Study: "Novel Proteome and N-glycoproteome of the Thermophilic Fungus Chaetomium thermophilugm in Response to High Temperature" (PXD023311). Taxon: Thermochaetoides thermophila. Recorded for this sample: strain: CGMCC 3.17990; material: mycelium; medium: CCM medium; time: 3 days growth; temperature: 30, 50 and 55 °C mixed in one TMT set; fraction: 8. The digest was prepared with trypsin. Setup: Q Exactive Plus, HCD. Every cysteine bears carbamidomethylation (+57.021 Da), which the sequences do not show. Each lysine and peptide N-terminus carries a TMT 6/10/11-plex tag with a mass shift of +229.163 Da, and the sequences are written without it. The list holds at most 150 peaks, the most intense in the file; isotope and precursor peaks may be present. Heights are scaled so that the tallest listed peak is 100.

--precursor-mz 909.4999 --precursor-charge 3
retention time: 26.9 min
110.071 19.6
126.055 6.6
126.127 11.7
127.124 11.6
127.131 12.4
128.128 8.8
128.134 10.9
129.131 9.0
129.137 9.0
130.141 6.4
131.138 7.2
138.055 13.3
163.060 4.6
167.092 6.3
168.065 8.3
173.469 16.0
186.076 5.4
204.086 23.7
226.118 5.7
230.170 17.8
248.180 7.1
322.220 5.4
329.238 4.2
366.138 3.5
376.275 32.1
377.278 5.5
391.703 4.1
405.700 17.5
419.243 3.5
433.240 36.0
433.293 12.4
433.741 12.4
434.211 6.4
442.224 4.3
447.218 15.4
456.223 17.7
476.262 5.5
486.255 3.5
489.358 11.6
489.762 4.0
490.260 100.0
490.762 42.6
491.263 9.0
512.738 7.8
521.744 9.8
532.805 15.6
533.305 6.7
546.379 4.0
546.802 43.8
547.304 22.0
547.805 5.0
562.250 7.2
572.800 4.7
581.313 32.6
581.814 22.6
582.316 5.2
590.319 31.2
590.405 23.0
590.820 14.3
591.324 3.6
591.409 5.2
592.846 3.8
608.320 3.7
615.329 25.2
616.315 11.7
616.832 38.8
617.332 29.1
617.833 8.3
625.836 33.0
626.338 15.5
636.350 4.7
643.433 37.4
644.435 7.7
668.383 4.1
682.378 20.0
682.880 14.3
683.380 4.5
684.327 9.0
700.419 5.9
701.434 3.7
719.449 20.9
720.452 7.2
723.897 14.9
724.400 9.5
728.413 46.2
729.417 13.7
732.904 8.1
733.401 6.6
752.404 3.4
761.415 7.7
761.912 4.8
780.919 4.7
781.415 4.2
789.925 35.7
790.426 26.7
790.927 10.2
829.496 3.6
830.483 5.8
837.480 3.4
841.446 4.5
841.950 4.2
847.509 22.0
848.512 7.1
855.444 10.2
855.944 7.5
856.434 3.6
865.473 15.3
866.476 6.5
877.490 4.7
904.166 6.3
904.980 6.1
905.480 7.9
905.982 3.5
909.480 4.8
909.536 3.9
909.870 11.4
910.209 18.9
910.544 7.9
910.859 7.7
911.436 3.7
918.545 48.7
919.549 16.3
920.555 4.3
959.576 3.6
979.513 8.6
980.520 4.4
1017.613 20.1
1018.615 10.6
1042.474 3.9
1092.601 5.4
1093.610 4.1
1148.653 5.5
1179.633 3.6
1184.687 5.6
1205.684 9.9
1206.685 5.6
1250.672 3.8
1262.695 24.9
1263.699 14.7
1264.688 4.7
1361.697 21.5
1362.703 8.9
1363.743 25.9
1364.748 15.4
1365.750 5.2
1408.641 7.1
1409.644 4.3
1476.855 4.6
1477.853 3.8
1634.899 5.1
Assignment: AAGGELHNISALTGGMVAQETIK, 99%
Modified residues: only the fixed ones; Theoretical neutral mass: 2725.4838 Da; Precursor mass error: -2.2 ppm; Intensity explained: 73%; Backbone bonds with an ion: 18 of 22; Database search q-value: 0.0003; Protein's organism: Chaetomium thermophilum; Residues the ladder does not order: A1-E5
Assignments: [(376.28, "y1"), (489.36, "y2"), (590.41, "y3"), (719.45, "y4"), (847.51, "y5"), (918.55, "y6"), (1017.61, "y7"), (1148.65, "y8"), (1205.68, "y9"), (1262.70, "y10"), (1634.90, "y14"), (615.33, "b5"), (728.41, "b6"), (865.47, "b7"), (433.24, "b7 2+"), (979.51, "b8"), (490.26, "b8 2+"), (1092.60, "b9"), (546.80, "b9 2+"), (1179.63, "b10"), (590.32, "b10 2+"), (1250.67, "b11"), (625.84, "b11 2+"), (1363.74, "b12"), (682.38, "b12 2+"), (732.90, "b13 2+"), (761.42, "b14 2+"), (789.93, "b15 2+"), (855.44, "b16 2+"), (904.98, "b17 2+"), (701.43, "y4-H2O"), (829.50, "y5-H2O"), (830.48, "y5-NH3"), (581.31, "b10-H2O 2+"), (616.83, "b11-H2O 2+"), (723.90, "b13-H2O 2+"), (752.40, "b14-H2O 2+"), (780.92, "b15-H2O 2+"), (700.42, "a6"), (837.48, "a7"), (110.07, "imm. H"), (230.17, "cleaved tag"), (126.13, "reporter ion"), (127.12, "reporter ion"), (127.13, "reporter ion"), (128.13, "reporter ion"), (128.13, "reporter ion"), (129.13, "reporter ion"), (129.14, "reporter ion"), (130.14, "reporter ion"), (131.14, "reporter ion"), (377.28, "y1 M+1"), (433.74, "b7 2+ M+1"), (490.76, "b8 2+ M+1"), (491.26, "b8 2+ M+2"), (547.30, "b9 2+ M+1"), (547.81, "b9 2+ M+2"), (581.81, "b10-H2O 2+ M+1"), (582.32, "b10-H2O 2+ M+2"), (590.82, "b10 2+ M+1"), (591.32, "b10 2+ M+2"), (591.41, "y3 M+1"), (617.33, "b11-H2O 2+ M+1"), (617.83, "b11-H2O 2+ M+2"), (626.34, "b11 2+ M+1"), (682.88, "b12 2+ M+1"), (683.38, "b12 2+ M+2"), (720.45, "y4 M+1"), (724.40, "b13-H2O 2+ M+1"), (729.42, "b6 M+1"), (733.40, "b13 2+ M+1"), (761.91, "b14 2+ M+1"), (781.42, "b15-H2O 2+ M+1"), (790.43, "b15 2+ M+1"), (790.93, "b15 2+ M+2"), (848.51, "y5 M+1"), (855.94, "b16 2+ M+1"), (866.48, "b7 M+1"), (905.48, "b17 2+ M+1"), (905.98, "b17 2+ M+2"), (919.55, "y6 M+1"), (920.56, "y6 M+2"), (980.52, "b8 M+1"), (1018.62, "y7 M+1"), (1093.61, "b9 M+1"), (1206.69, "y9 M+1"), (1263.70, "y10 M+1"), (1364.75, "b12 M+1"), (1365.75, "b12 M+2")]